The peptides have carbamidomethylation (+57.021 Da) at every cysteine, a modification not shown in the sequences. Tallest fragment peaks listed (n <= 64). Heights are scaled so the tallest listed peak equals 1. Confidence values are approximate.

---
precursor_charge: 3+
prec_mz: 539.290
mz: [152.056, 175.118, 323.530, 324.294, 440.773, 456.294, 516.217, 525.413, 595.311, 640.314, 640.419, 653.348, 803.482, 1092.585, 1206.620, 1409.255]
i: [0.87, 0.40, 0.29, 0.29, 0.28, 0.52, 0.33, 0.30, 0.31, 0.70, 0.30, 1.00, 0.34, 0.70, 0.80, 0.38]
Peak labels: 175.12 -> y(1); 595.31 -> y(10)-NH3 2+; 653.35 -> y(11) 2+; 1092.59 -> y(9); 1206.62 -> y(10)
Potential peptides:
#1 NPVVNFSLEDIGRR, probability 90%
Mods: none; Chemical formula: C70H114N22O22; Monoisotopic mass: 1614.8478 Da; Intensity explained: 41%; Bond coverage: 4 of 13; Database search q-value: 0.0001; Organism: Caenorhabditis elegans; Observed mass: 1614.848 Da

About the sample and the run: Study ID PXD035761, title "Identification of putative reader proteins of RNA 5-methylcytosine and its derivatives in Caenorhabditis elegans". Organism(s): Caenorhabditis elegans. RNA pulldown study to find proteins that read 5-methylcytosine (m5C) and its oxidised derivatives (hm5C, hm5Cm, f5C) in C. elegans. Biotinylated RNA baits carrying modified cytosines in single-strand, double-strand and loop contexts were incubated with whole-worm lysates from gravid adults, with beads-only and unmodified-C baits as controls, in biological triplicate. The sample: material: whole worm lysate, RNA bait pulldown; time: gravid adult; medium: NGM plates with E. coli HB101. Protease: trypsin. Instrument of acquisition: Q Exactive. Processing: isotope clusters collapsed and converted to charge 1; other peaks left as measured.